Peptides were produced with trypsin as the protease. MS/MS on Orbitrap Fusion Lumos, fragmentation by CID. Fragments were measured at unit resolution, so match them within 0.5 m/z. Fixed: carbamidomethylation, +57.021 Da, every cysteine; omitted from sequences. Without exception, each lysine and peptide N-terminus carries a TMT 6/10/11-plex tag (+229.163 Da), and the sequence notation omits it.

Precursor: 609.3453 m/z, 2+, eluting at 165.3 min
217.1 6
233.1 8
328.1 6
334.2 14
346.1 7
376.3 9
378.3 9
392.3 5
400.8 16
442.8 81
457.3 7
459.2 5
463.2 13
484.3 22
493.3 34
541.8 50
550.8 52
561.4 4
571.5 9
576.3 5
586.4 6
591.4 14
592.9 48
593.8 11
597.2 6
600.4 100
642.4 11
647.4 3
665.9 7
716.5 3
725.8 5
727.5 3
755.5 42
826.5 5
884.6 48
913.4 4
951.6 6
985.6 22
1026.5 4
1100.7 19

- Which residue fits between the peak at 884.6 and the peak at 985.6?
  The gap equals 101.0 and corresponds to threonine (T), which has a residue mass of 101.0.

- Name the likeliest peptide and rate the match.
  1. IVEALETDV	0.99

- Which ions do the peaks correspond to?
  y2 (233.1); y3 (334.2); y4 (463.2); y5 (576.3); y6 (647.4); b3 (571.5); b4 (642.4); b5 (755.5); b6 (884.6); b7 (985.6); b8 (1100.7); a5 (727.5); precursor-H2O++ (600.4)

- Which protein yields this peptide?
  Lymphokine-activated killer T-cell-originated protein kinase (PBK, Q96KB5), residues 314 to 322.

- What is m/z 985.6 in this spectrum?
  The ion b7 accounts for m/z 985.6: the first 7 residues (IVEALET), charge 1+.